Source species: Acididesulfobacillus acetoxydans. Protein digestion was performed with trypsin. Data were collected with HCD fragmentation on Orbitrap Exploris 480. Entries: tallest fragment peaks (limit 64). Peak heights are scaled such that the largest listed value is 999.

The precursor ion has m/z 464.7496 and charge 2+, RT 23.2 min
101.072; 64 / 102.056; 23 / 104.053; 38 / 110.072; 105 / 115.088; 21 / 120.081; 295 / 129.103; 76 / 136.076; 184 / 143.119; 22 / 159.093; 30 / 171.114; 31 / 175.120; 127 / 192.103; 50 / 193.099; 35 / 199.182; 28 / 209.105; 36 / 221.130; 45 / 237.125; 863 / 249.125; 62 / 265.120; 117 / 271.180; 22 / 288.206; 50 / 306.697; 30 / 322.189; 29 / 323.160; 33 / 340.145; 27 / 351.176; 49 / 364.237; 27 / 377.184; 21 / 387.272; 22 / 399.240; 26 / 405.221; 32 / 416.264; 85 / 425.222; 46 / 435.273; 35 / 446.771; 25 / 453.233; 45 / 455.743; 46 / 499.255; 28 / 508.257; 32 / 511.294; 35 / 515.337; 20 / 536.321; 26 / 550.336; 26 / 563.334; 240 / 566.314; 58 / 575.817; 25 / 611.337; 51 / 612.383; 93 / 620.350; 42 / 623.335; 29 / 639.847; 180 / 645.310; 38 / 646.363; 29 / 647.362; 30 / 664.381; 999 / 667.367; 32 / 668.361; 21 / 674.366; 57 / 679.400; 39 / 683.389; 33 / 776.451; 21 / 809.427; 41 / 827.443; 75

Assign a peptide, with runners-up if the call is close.
* TYTFQLR 99%

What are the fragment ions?
175.120 = y1, 288.206 = y2, 416.264 = y3, 563.334 = y4, 664.381 = y5, 827.443 = y6, 265.120 = b2, 271.180 = y2-NH3, 399.240 = y3-NH3, 809.427 = y6-H2O, 405.221 = y6-H2O^2, 237.125 = a2, 455.743 = p-H2O^2, 221.130 = int TF-CO, 249.125 = int TF, 377.184 = int TFQ, 101.072 = immonium Q, 120.081 = immonium F, 136.076 = immonium Y

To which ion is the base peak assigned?
For m/z 664.381, the assignment is y5: the last 5 residues (TFQLR), charge 1+.

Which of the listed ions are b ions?
b2.

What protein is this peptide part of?
Heme-binding protein A (DEACI_2838, A0A8S0Y3K4), residues 112 to 118 (other genes whose proteins hold it: 1).

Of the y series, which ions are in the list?
y1, y2, y3, y4, y5 and y6.